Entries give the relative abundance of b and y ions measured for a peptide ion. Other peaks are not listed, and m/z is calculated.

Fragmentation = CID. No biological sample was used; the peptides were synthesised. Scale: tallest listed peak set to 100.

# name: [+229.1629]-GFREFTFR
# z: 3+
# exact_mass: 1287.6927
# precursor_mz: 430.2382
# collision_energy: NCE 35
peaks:
| 175.119 | 42 | y(1)
| 212.121 | 2 | y(3)(2+)
| 285.655 | 5 | y(4)(2+)
| 287.192 | 21 | b(1)
| 295.684 | 69 | b(3)(2+)
| 322.187 | 34 | y(2)
| 360.206 | 32 | b(4)(2+)
| 423.235 | 50 | y(3)
| 433.740 | 5 | b(5)(2+)
| 434.260 | 41 | b(2)
| 484.264 | 50 | b(6)(2+)
| 501.761 | 5 | y(7)(2+)
| 557.798 | 100 | b(7)(2+)
| 570.303 | 73 | y(4)
| 699.346 | 41 | y(5)
| 967.520 | 4 | b(6)

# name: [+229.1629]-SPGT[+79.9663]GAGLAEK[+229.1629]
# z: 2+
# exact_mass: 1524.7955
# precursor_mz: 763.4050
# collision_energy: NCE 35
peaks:
| 317.202 | 28 | b(1)
| 376.276 | 33 | y(1)
| 414.255 | 7 | b(2)
| 471.276 | 3 | b(3)
| 505.318 | 11 | y(2)
| 556.781 | 22 | y(9)(2+)
| 576.355 | 14 | y(3)
| 605.308 | 18 | y(10)(2+)
| 652.290 | 12 | b(4)
| 689.440 | 8 | y(4)
| 709.312 | 22 | b(5)
| 746.461 | 34 | y(5)
| 780.349 | 7 | b(6)
| 817.498 | 6 | y(6)
| 837.371 | 1 | b(7)
| 874.520 | 100 | y(7)
| 950.455 | 6 | b(8)
| 1021.492 | 7 | b(9)
| 1112.555 | 13 | y(9)
| 1150.534 | 17 | b(10)
| 1209.608 | 25 | y(10)

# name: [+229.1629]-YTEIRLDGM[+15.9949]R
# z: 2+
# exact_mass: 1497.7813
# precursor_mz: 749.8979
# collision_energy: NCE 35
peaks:
| 379.176 | 33 | y(3)
| 623.324 | 17 | b(3)
| 662.842 | 17 | b(9)(2+)
| 1120.620 | 100 | b(7)

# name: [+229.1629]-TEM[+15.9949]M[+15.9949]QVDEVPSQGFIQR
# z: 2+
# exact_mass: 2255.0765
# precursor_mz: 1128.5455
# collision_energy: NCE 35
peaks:
| 932.495 | 9 | y(8)
| 1031.563 | 3 | y(9)
| 1096.485 | 100 | b(7)
| 1160.606 | 6 | y(10)
| 1225.528 | 1 | b(8)
| 1275.633 | 2 | y(11)
| 1324.596 | 3 | b(9)

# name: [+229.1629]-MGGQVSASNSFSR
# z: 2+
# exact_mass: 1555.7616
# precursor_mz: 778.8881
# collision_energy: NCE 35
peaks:
| 262.151 | 1 | y(2)
| 349.167 | 2 | y(6)(2+)
| 361.211 | 27 | b(1)
| 409.219 | 7 | y(3)
| 418.232 | 12 | b(2)
| 475.254 | 24 | b(3)
| 477.736 | 14 | y(9)(2+)
| 496.251 | 15 | y(4)
| 570.276 | 8 | y(11)(2+)
| 598.786 | 2 | y(12)(2+)
| 603.312 | 71 | b(4)
| 610.294 | 18 | y(5)
| 697.326 | 9 | y(6)
| 702.381 | 56 | b(5)
| 768.363 | 11 | y(7)
| 789.413 | 25 | b(6)
| 855.396 | 73 | y(8)
| 860.450 | 34 | b(7)
| 947.482 | 20 | b(8)
| 954.464 | 33 | y(9)
| 1061.525 | 27 | b(9)
| 1082.522 | 11 | y(10)
| 1139.544 | 19 | y(11)
| 1148.557 | 18 | b(10)
| 1196.565 | 100 | y(12)
| 1295.625 | 11 | b(11)
| 1382.657 | 25 | b(12)

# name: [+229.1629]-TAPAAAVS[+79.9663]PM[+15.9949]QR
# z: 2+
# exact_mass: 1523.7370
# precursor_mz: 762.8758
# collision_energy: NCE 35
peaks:
| 402.255 | 2 | b(2)
| 547.266 | 8 | y(4)
| 714.264 | 100 | y(5)
| 1123.497 | 1 | y(10)

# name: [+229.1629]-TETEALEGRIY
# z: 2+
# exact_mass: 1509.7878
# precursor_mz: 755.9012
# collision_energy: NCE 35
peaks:
| 295.165 | 3 | y(2)
| 331.218 | 6 | b(1)
| 451.266 | 1 | y(3)
| 460.260 | 16 | b(2)
| 508.288 | 55 | y(4)
| 561.308 | 5 | b(3)
| 590.796 | 1 | y(10)(2+)
| 608.822 | 100 | b(9)(2+)
| 637.330 | 7 | y(5)
| 665.364 | 44 | b(10)(2+)
| 690.351 | 30 | b(4)
| 750.414 | 2 | y(6)
| 761.388 | 17 | b(5)
| 821.452 | 23 | y(7)
| 874.472 | 26 | b(6)
| 950.494 | 4 | y(8)
| 1003.515 | 50 | b(7)
| 1051.542 | 16 | y(9)
| 1060.536 | 4 | b(8)
| 1180.584 | 8 | y(10)

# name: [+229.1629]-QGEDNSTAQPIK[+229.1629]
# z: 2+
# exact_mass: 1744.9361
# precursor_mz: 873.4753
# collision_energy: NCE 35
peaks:
| 358.229 | 10 | b(1)
| 376.276 | 40 | y(1)
| 415.250 | 3 | b(2)
| 443.782 | 1 | y(6)(2+)
| 489.360 | 4 | y(2)
| 544.293 | 13 | b(3)
| 586.413 | 100 | y(3)
| 601.833 | 2 | y(9)(2+)
| 659.320 | 79 | b(4)
| 666.354 | 2 | y(10)(2+)
| 694.865 | 2 | y(11)(2+)
| 714.471 | 13 | y(4)
| 773.363 | 12 | b(5)
| 785.508 | 25 | y(5)
| 860.395 | 8 | b(6)
| 886.556 | 7 | y(6)
| 961.442 | 7 | b(7)
| 973.588 | 10 | y(7)
| 1032.479 | 17 | b(8)
| 1087.631 | 62 | y(8)
| 1160.538 | 63 | b(9)
| 1202.658 | 14 | y(9)
| 1257.591 | 2 | b(10)
| 1370.675 | 30 | b(11)
| 1388.722 | 16 | y(11)

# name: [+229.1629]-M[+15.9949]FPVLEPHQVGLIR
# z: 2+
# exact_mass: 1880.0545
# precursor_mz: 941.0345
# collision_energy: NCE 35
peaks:
| 377.206 | 14 | b(1)
| 458.309 | 5 | y(4)
| 460.277 | 21 | y(8)(2+)
| 524.274 | 16 | b(2)
| 524.799 | 3 | y(9)(2+)
| 557.377 | 6 | y(5)
| 598.820 | 1 | b(8)(2+)
| 621.327 | 2 | b(3)
| 630.875 | 4 | y(11)(2+)
| 662.850 | 5 | b(9)(2+)
| 679.401 | 3 | y(12)(2+)
| 685.436 | 6 | y(6)
| 712.384 | 4 | b(10)(2+)
| 720.395 | 8 | b(4)
| 740.895 | 4 | b(11)(2+)
| 752.935 | 10 | y(13)(2+)
| 797.437 | 6 | b(12)(2+)
| 822.494 | 4 | y(7)
| 833.479 | 14 | b(5)
| 853.979 | 4 | b(13)(2+)
| 919.547 | 100 | y(8)
| 962.522 | 25 | b(6)
| 1048.590 | 20 | y(9)
| 1059.575 | 1 | b(7)
| 1161.674 | 17 | y(10)
| 1196.634 | 4 | b(8)
| 1260.742 | 8 | y(11)
| 1324.692 | 3 | b(9)
| 1357.795 | 73 | y(12)
| 1423.760 | 3 | b(10)
| 1504.863 | 22 | y(13)
| 1593.866 | 2 | b(12)
| 1706.950 | 6 | b(13)

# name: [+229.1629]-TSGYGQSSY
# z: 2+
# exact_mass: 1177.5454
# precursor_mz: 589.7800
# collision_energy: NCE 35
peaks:
| 182.081 | 19 | y(1)
| 269.113 | 35 | y(2)
| 331.218 | 8 | b(1)
| 356.145 | 42 | y(3)
| 418.250 | 12 | b(2)
| 475.271 | 8 | b(3)
| 484.204 | 65 | y(4)
| 541.225 | 27 | y(5)
| 638.335 | 38 | b(4)
| 695.356 | 31 | b(5)
| 704.289 | 8 | y(6)
| 761.310 | 8 | y(7)
| 823.415 | 100 | b(6)
| 848.342 | 8 | y(8)
| 910.447 | 65 | b(7)
| 997.479 | 50 | b(8)

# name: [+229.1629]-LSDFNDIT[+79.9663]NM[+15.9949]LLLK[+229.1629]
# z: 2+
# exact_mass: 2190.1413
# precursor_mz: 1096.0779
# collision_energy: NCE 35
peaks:
| 343.254 | 17 | b(1)
| 376.276 | 34 | y(1)
| 430.286 | 9 | b(2)
| 489.360 | 28 | y(2)
| 545.313 | 52 | b(3)
| 579.314 | 3 | y(7)(2+)
| 602.444 | 15 | y(3)
| 635.856 | 3 | y(8)(2+)
| 692.382 | 17 | b(4)
| 693.369 | 1 | y(9)(2+)
| 715.528 | 16 | y(4)
| 750.391 | 4 | y(10)(2+)
| 806.425 | 16 | b(5)
| 823.925 | 11 | y(11)(2+)
| 862.563 | 10 | y(5)
| 881.438 | 4 | y(12)(2+)
| 921.452 | 100 | b(6)
| 924.954 | 8 | y(13)(2+)
| 976.606 | 49 | y(6)
| 1034.536 | 36 | b(7)
| 1157.620 | 6 | y(7)
| 1215.550 | 3 | b(8)
| 1270.704 | 17 | y(8)
| 1329.593 | 2 | b(9)
| 1385.731 | 4 | y(9)
| 1476.628 | 4 | b(10)
| 1499.774 | 6 | y(10)
| 1589.712 | 4 | b(11)
| 1646.843 | 17 | y(11)
| 1702.796 | 7 | b(12)
| 1761.870 | 2 | y(12)
| 1815.880 | 10 | b(13)
| 1848.902 | 6 | y(13)

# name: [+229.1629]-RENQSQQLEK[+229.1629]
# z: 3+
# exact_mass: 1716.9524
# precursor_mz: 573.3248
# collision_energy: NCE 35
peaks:
| 193.639 | 2 | b(1)(2+)
| 258.161 | 4 | b(2)(2+)
| 309.705 | 1 | y(3)(2+)
| 315.182 | 5 | b(3)(2+)
| 373.734 | 4 | y(4)(2+)
| 376.276 | 31 | y(1)
| 379.211 | 10 | b(4)(2+)
| 386.271 | 3 | b(1)
| 422.727 | 7 | b(5)(2+)
| 437.763 | 2 | y(5)(2+)
| 481.279 | 4 | y(6)(2+)
| 486.757 | 20 | b(6)(2+)
| 505.318 | 43 | y(2)
| 515.314 | 6 | b(2)
| 545.309 | 10 | y(7)(2+)
| 550.786 | 100 | b(7)(2+)
| 602.330 | 4 | y(8)(2+)
| 607.328 | 23 | b(8)(2+)
| 618.402 | 26 | y(3)
| 629.357 | 5 | b(3)
| 671.849 | 24 | b(9)(2+)
| 746.461 | 16 | y(4)
| 757.415 | 4 | b(4)
| 844.447 | 2 | b(5)
| 874.520 | 3 | y(5)
| 961.552 | 2 | y(6)
| 972.506 | 5 | b(6)
| 1100.565 | 2 | b(7)
| 1203.653 | 1 | y(8)

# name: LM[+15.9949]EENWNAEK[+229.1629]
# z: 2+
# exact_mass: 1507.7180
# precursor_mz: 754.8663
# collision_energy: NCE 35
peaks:
| 261.127 | 5 | b(2)
| 376.276 | 68 | y(1)
| 390.169 | 14 | b(3)
| 505.318 | 82 | y(2)
| 519.212 | 23 | b(4)
| 576.355 | 68 | y(3)
| 624.807 | 23 | y(8)(2+)
| 633.255 | 41 | b(5)
| 690.398 | 100 | y(4)
| 698.324 | 23 | y(9)(2+)
| 819.334 | 27 | b(6)
| 876.478 | 73 | y(5)
| 933.377 | 18 | b(7)
| 990.521 | 41 | y(6)
| 1004.414 | 23 | b(8)
| 1119.563 | 23 | y(7)
| 1133.457 | 27 | b(9)
| 1248.606 | 36 | y(8)

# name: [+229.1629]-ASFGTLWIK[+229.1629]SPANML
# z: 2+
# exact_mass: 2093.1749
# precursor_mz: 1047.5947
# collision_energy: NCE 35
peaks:
| 301.207 | 2 | b(1)
| 377.185 | 4 | y(3)
| 388.239 | 3 | b(2)
| 535.308 | 6 | b(3)
| 545.275 | 5 | y(5)
| 592.329 | 6 | b(4)
| 632.307 | 5 | y(6)
| 644.868 | 1 | y(9)(2+)
| 693.377 | 14 | b(5)
| 731.945 | 26 | b(9)(2+)
| 751.934 | 2 | y(11)(2+)
| 775.461 | 27 | b(10)(2+)
| 780.445 | 2 | y(12)(2+)
| 806.461 | 21 | b(6)
| 823.987 | 1 | b(11)(2+)
| 853.979 | 3 | y(13)(2+)
| 859.506 | 24 | b(12)(2+)
| 897.495 | 3 | y(14)(2+)
| 916.527 | 100 | b(13)(2+)
| 982.047 | 57 | b(14)(2+)
| 989.565 | 31 | y(7)
| 992.540 | 27 | b(7)
| 1102.649 | 16 | y(8)
| 1105.624 | 20 | b(8)
| 1288.729 | 17 | y(9)
| 1401.812 | 6 | y(10)
| 1462.882 | 10 | b(9)
| 1502.860 | 3 | y(11)
| 1549.914 | 6 | b(10)
| 1559.882 | 5 | y(12)
| 1706.950 | 2 | y(13)
| 1793.982 | 3 | y(14)